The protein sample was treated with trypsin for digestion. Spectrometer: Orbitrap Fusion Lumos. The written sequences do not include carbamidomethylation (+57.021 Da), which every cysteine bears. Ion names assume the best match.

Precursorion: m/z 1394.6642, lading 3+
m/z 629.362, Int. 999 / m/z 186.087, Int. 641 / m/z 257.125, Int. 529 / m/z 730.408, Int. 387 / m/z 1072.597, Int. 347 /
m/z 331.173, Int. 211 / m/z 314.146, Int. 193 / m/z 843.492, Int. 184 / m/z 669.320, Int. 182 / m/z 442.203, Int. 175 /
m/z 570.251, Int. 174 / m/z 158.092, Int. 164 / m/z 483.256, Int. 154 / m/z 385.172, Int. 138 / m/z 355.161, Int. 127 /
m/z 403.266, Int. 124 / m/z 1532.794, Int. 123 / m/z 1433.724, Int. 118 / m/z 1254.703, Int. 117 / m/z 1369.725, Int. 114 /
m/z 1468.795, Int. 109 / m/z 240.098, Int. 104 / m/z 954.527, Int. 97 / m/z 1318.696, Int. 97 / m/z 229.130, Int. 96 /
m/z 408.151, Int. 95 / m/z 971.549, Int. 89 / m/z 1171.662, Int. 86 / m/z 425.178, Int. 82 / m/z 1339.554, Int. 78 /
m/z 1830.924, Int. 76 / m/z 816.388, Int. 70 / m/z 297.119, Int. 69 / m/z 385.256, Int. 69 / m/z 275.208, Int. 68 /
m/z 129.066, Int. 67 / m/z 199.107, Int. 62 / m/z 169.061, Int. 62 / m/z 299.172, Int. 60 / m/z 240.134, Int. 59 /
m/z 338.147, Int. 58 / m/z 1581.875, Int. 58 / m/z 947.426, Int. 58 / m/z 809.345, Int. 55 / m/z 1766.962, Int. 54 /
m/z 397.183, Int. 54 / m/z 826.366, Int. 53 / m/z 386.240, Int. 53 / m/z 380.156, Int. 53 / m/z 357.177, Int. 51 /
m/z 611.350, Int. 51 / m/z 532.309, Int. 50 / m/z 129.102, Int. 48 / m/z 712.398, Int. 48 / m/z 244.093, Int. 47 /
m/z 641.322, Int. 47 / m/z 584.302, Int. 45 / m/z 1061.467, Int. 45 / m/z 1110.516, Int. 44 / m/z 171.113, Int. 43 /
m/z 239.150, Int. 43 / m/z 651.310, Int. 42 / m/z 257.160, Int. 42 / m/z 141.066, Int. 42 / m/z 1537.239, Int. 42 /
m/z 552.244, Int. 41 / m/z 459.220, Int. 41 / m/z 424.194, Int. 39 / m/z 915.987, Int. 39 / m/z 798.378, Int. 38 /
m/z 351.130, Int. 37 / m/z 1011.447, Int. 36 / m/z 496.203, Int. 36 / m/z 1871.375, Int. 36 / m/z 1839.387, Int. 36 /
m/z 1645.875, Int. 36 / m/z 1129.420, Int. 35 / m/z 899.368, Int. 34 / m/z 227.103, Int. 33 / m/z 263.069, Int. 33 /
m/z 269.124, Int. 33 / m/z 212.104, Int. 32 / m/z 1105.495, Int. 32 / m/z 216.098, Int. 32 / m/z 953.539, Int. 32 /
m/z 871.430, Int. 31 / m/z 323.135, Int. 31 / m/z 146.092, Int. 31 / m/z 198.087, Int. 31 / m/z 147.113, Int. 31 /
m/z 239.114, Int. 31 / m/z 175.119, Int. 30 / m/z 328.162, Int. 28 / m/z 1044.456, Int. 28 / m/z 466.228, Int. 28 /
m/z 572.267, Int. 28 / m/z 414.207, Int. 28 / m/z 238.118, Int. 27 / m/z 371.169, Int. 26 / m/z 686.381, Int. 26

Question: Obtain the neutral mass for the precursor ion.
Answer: 4180.971 Da, the result of (m/z minus 1.00728) times 3.

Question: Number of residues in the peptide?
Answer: 38 residues.

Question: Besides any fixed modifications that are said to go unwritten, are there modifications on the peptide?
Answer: Yes. To report: oxidation on M28.

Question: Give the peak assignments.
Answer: y1 +K (147.113); y2 +K (275.208); y3 +Q (403.266); y4 +E (532.309); y5 +P (629.362); y6 +T (730.408); y7 +L (843.492); y8 +Q (971.549); y9 +T (1072.597); y10 +V (1171.662); y11 +M[Oxidation] (1318.696); y12 +D (1433.724); y13 +V (1532.794); y14 +I (1645.875); y16^2 +GQ (915.987); b2 +NA (186.087); b3 +A (257.125); b4 +G (314.146); b5 +Q (442.203); b9 (826.366); b11 +GQ (1011.447); b12 +V (1110.516); y1-H2O (129.102); y3-H2O (385.256); y3-NH3 (386.240); y5-H2O (611.350); y6-H2O (712.398); y8-H2O (953.539); y8-NH3 (954.527); y11-CH4SO (1254.703); y12-CH4SO (1369.725); y13-CH4SO (1468.795); y14-CH4SO (1581.875); y16-CH4SO (1766.962); b2-NH3 (169.061); b3-H2O (239.114); b3-NH3 (240.098); b4-NH3 (297.119); b5-H2O (424.194); b5-NH3 (425.178); b9-NH3 (809.345); a2 (158.092); a3 (229.130); a5 (414.207); a9 (798.378); internal AG (129.066); internal LG (171.113); internal NT-H2O (198.087); internal PT (199.107); internal NT (216.098); internal PE (227.103); internal NE (244.093); internal QK (257.160); internal DM[Oxidation] (263.069); internal LGQ (299.172); internal AAGQ (328.162); internal PEQ (355.161); internal NEL (357.177); internal PTGE (385.172); internal PEQK (483.256); internal PTGEGQ (570.251)

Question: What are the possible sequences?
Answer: NAAGQPTGEGQVFMNYDNTNELGQIVDM[Oxidation]VTQLTPEQKK - very strong

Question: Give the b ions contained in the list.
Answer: b2, b3, b4, b5, b9, b11 and b12.

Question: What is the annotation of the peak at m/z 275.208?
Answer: mz=275.208; ion=y2; description=the last 2 residues (KK), charge 1+